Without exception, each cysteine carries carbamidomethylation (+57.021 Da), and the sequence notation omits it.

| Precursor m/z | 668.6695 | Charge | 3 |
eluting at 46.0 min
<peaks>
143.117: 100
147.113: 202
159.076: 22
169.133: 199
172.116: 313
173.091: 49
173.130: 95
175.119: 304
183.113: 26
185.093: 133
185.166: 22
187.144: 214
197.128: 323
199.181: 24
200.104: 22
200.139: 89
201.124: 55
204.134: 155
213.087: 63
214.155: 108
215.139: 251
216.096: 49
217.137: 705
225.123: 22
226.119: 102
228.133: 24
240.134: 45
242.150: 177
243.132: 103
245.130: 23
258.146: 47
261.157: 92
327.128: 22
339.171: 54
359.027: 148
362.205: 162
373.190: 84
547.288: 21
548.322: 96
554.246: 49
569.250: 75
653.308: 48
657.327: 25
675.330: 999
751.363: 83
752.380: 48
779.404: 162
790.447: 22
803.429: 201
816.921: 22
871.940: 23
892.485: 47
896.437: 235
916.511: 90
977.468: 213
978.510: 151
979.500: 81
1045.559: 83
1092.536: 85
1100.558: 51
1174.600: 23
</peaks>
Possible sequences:
1) MIQLENTEELKPSETGGK: firm
Modified residues: none
Molecular formula: C84H142N22O32S
Calculated monoisotopic mass: 2002.9881 Da
Precursor mass error: -0.7 ppm
Share of listed intensity explained: 40%
Bond coverage: 11 of 17
Peak labels: 147.11 [y1] | 173.09 [y4-17^2] | 204.13 [y2] | 216.10 [internal TGG] | 217.14 [a2] | 245.13 [b2] | 261.16 [y3] | 362.21 [y4] | 373.19 [b3] | 657.33 [y7-18] | 675.33 [y7] | 751.36 [y14-17^2] | 803.43 [y8] | 871.94 [y16-17^2] | 916.51 [y9] | 1045.56 [y10] | 1174.60 [y11]

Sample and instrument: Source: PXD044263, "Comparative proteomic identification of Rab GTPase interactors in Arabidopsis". The sample under study is from Arabidopsis thaliana. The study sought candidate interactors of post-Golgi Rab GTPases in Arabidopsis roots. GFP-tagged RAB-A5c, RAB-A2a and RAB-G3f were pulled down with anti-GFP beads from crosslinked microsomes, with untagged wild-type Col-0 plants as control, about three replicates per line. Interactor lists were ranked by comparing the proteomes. Sample conditions: strain: Col-0; material: roots; treatment: naphthyl acetic acid; dose: 5 µM; time: 3 days after treatment (17 days growth); medium: 0.3x Murashige and Skoog, 1% sucrose, liquid; extract: anti-GFP co-immunoprecipitation of crosslinked microsomes. The digestion used trypsin. Mass spectrometer used: Q Exactive.